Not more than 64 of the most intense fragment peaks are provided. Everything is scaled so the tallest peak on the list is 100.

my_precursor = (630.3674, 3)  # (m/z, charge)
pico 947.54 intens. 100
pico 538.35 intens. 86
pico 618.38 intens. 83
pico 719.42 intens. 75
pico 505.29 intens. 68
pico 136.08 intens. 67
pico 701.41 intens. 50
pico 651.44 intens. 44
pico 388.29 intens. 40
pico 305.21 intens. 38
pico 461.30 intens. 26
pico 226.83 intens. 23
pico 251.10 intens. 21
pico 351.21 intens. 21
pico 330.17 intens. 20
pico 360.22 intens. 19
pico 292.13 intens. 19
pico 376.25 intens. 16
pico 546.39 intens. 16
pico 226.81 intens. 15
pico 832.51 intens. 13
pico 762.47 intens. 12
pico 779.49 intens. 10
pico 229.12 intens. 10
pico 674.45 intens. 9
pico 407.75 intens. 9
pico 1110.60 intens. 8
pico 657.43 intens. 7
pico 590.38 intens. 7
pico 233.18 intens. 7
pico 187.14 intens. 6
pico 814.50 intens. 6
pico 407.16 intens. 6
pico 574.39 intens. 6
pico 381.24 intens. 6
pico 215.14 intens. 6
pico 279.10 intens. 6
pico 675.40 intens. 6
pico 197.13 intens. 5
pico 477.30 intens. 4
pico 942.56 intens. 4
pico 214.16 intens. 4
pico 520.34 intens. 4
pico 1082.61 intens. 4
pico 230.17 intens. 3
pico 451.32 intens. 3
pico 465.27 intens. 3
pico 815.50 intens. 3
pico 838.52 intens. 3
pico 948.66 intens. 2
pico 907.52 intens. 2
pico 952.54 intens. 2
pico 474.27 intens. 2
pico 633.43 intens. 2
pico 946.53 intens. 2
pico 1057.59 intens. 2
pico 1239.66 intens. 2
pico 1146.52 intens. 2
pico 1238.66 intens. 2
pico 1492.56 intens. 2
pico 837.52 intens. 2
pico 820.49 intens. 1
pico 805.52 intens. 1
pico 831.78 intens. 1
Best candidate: [TMTpro]-AEITLDYQLK[TMTpro]S (confident, 99%)
Explained intensity: 80%
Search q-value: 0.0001
Precursor neutral mass: 1888.080 Da
Annotation: immonium Y (136.08); internal-IT-CO (187.14); internal-IT-H2O (197.13); internal-IT (215.14); internal-LD (229.12); internal-DY-CO (251.10); internal-DY (279.10); internal-YQ (292.13); tag ion (305.21); internal-TLD (330.17); b1 (376.25); y4-H2O^2 (381.24); internal-DYQ (407.16); a2 (477.30); b2 (505.29); y2-H2O (520.34); y2 (538.35); internal-LK[TMTpro] (546.39); a3 (590.38); b3 (618.38); y3-H2O (633.43); y3 (651.44); internal-QLK[TMTpro] (674.45); b4-H2O (701.41); b4 (719.42); y4-NH3 (762.47); y4 (779.49); b5-H2O (814.50); b5 (832.51); internal-YQLK[TMTpro] (837.52); y5 (942.56); b6 (947.54); y6 (1057.59); a7 (1082.61); b7 (1110.60); b8 (1238.66); b8 13C (1239.66)

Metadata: Digestion protease: trypsin. Instrument used: Orbitrap Fusion Lumos.